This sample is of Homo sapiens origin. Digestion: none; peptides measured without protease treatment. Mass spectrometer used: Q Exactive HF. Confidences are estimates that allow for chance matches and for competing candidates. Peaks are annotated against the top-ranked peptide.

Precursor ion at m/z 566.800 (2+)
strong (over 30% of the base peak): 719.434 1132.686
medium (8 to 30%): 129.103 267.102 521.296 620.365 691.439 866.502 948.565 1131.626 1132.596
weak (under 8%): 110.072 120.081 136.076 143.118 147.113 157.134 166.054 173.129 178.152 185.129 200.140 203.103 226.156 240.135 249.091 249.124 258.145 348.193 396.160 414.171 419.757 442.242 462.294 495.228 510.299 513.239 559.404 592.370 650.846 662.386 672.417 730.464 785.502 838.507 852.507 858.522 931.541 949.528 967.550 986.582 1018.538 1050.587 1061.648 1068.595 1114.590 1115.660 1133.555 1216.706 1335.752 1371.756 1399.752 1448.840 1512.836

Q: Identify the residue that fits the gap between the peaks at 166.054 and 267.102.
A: The step is 101.048; threonine (T) has residue mass 101.048 and matches it.

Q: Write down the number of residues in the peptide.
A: 9 residues long.

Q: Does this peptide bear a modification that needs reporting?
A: Yes, report oxidation on M9.

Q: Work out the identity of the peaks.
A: y1 166.054 | y2 267.102 | y3 414.171 | y4 513.239 | b4 521.296 | b5 620.365 | b6 719.434 | b7 866.502 | b8 967.550 | y2-CH4SO 203.103 | y2-H2O 249.091 | y3-H2O 396.160 | y4-H2O 495.228 | a5 592.370 | a6 691.439 | a7 838.507 | precursor 1132.596 | internal VFT 348.193 | immonium H 110.072 | immonium F 120.081

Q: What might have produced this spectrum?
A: RNLHVVFTM(ox) [0.99]